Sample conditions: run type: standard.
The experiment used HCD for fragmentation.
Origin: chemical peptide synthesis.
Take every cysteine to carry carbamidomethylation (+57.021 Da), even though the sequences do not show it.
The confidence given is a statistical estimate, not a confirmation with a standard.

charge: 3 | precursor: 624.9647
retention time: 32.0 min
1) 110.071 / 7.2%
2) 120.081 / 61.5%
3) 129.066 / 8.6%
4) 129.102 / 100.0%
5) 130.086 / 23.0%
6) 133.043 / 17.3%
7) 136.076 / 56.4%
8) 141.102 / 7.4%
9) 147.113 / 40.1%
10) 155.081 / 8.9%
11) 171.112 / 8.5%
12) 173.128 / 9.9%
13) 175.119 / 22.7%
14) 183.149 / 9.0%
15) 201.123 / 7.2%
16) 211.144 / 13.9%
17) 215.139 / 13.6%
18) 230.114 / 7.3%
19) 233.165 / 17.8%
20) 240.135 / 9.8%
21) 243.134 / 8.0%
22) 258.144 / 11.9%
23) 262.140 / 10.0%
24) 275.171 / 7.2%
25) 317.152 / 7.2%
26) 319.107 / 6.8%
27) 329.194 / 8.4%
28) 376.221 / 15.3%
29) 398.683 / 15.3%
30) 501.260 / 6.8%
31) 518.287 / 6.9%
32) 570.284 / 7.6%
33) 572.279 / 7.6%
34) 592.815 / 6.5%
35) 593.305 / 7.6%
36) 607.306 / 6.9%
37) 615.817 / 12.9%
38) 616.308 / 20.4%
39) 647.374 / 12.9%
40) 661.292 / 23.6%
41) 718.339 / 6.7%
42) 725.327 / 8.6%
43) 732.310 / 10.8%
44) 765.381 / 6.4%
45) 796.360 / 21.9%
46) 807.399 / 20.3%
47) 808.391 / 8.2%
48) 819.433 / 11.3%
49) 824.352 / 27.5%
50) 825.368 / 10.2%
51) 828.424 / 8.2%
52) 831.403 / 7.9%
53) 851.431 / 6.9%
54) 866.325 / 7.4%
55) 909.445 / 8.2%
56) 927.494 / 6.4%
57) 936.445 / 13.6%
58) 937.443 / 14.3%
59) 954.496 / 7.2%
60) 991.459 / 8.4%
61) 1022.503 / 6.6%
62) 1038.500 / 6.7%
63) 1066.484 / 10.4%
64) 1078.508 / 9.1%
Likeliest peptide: IRACCYLECSALTQK
Assignment confidence: high, 99%
Elemental formula: C77H129N23O25S3
Backbone bonds with an ion: 9 of 14
Measured neutral mass: 1871.872 Da
Order taken from the database: I1-C4, S10-L12
Identified fragments: 129.10: y1-H2O, 136.08: Imm-Y, 147.11: y1, 824.35: b6, 661.29: b5, 130.09: y1-NH3, 796.36: a6, 807.40: y7, 133.04: Imm-C(cam), 376.22: y3, 937.44: b7, 936.45: y8, 647.37: y6, 258.14: y2-NH3, 1066.48: b8, 909.45: a7, 275.17: y2, 501.26: b4, 319.11: int CSA